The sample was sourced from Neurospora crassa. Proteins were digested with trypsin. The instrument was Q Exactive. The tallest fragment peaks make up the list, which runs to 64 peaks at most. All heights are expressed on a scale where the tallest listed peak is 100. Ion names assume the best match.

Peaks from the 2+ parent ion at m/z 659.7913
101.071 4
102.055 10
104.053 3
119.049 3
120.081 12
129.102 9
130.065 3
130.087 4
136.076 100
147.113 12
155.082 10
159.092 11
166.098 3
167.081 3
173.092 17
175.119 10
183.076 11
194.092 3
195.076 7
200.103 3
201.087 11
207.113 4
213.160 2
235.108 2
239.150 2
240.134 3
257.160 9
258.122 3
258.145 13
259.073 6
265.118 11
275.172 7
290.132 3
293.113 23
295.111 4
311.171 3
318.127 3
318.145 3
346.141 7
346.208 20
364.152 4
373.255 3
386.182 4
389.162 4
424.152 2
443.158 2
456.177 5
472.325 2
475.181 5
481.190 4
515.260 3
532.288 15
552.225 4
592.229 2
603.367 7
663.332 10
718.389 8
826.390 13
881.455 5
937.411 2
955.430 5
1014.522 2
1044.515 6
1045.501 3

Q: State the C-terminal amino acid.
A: Lysine (K).

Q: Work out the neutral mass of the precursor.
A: The calculation (m/z − 1.00728) × 2 returns 1317.568 Da.

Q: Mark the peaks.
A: [(147.113, "y1"), (275.172, "y2"), (346.208, "y3"), (532.288, "y4"), (663.332, "y5"), (826.390, "y6"), (955.430, "y7"), (201.087, "b2"), (364.152, "b3"), (129.102, "y1-18"), (130.087, "y1-17"), (257.160, "y2-18"), (258.145, "y2-17"), (515.260, "y4-17"), (183.076, "b2-18"), (346.141, "b3-18"), (475.181, "b4-18"), (102.055, "a1"), (173.092, "a2"), (200.103, "internal-AQ"), (207.113, "internal-AY-28"), (235.108, "internal-AY"), (258.122, "internal-WA"), (265.118, "internal-YE-28"), (290.132, "internal-MW-28"), (293.113, "internal-YE"), (295.111, "internal-YM"), (318.127, "internal-MW"), (386.182, "internal-WAQ"), (389.162, "internal-MWA"), (424.152, "internal-EYM"), (456.177, "internal-YEY"), (481.190, "internal-YMW"), (552.225, "internal-YMWA"), (101.071, "immonium Q"), (104.053, "immonium M"), (136.076, "immonium Y"), (159.092, "immonium W")]

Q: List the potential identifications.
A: {"EAYEYMWAQK": "very strong, 99%"}